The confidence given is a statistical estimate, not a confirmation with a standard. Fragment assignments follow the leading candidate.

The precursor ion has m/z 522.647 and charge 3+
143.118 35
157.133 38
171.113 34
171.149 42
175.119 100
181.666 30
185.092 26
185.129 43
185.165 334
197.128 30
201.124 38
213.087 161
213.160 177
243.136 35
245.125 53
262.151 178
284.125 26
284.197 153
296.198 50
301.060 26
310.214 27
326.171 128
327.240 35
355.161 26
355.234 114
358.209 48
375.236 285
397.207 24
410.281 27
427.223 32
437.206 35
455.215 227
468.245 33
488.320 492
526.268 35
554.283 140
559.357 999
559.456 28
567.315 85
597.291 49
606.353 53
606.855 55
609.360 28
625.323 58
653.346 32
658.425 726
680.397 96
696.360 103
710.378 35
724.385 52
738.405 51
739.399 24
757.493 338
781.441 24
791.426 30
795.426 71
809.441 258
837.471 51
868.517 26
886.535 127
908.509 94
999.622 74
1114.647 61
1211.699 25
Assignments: 175.12 y1 +R | 262.15 y2 +S | 375.24 y3 +L | 488.32 y4 +L | 559.36 y5 +A | 658.43 y6 +V | 757.49 y7 +V | 886.54 y8 +E | 999.62 y9 +L | 1114.65 y10 +D | 1211.70 y11 +P | 606.35 y11 2+ | 213.16 b2 +VL | 284.20 b3 +A | 355.23 b4 +A | 567.32 b6 +PD | 680.40 b7 +L | 809.44 b8 +E | 908.51 b9 +V | 245.13 y2-NH3 | 358.21 y3-NH3 | 868.52 y8-H2O | 791.43 b8-H2O | 185.17 a2 | 327.24 a4 | 781.44 a8 | 143.12 internal VA-CO | 157.13 internal LA-CO | 171.11 internal VA | 185.09 internal PD-CO | 185.13 internal LA | 201.12 internal LS | 213.09 internal PD | 243.14 internal LE | 284.13 internal APD | 326.17 internal PDL | 355.16 internal AAPD | 397.21 internal APDL | 455.22 internal PDLE | 554.28 internal PDLEV | 653.35 internal PDLEVV | 606.86 y11 2+ iso1
Best hit: VLAAPDLEVVALLSR, 99%
Modified residues: none
Explained intensity: 87%
Bond coverage: 13 of 14
Source protein: ESX-5 secretion-associated protein EspG5 (espG5, O53943)
Position in protein: 77-91

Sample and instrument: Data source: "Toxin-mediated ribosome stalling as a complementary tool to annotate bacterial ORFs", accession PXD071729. Source organism: Mycobacterium tuberculosis H37Rv. Proteins were digested with trypsin. The experiment used Orbitrap Eclipse as its mass spectrometer.